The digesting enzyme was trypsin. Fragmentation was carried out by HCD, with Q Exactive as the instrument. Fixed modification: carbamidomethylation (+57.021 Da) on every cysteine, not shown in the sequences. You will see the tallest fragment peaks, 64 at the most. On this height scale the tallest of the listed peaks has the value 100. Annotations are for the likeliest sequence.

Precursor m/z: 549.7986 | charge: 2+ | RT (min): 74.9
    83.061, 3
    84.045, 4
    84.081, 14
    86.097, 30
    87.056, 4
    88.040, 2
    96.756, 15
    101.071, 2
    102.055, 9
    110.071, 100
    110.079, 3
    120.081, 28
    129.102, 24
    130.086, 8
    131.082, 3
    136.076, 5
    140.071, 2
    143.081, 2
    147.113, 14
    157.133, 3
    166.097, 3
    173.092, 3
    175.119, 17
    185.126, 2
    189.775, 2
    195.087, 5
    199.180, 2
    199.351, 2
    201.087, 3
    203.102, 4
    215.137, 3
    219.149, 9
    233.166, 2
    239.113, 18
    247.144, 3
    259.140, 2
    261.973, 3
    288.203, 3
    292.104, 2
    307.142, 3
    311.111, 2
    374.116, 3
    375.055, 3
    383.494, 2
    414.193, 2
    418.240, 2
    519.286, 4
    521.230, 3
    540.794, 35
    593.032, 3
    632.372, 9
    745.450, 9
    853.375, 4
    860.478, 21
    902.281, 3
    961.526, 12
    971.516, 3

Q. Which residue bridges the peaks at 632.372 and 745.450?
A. The interval measures 113.078 and matches leucine or isoleucine (L/I), residue mass 113.084.

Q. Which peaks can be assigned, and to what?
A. [(175.119, "y1+ +R"), (418.240, "y4+ +AAT"), (519.286, "y5+ +T"), (632.372, "y6+ +I"), (745.450, "y7+ +L"), (860.478, "y8+ +D"), (961.526, "y9+ +T"), (239.113, "b2+ +HT"), (259.140, "y2-NH3+"), (540.794, "parent-H2O++"), (143.081, "internal-AA"), (173.092, "internal-TA"), (215.137, "internal-IT"), (86.097, "imm L/I"), (88.040, "imm D"), (110.071, "imm H")]

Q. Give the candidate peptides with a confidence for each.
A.
- HTDLITAATR | very strong, 99%

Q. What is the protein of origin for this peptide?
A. glutathione transferase (TRIADDRAFT_59619, B3S5H7, Trichoplax adhaerens), residues 33 to 42.

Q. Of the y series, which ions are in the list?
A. y1, y4, y5, y6, y7, y8 and y9.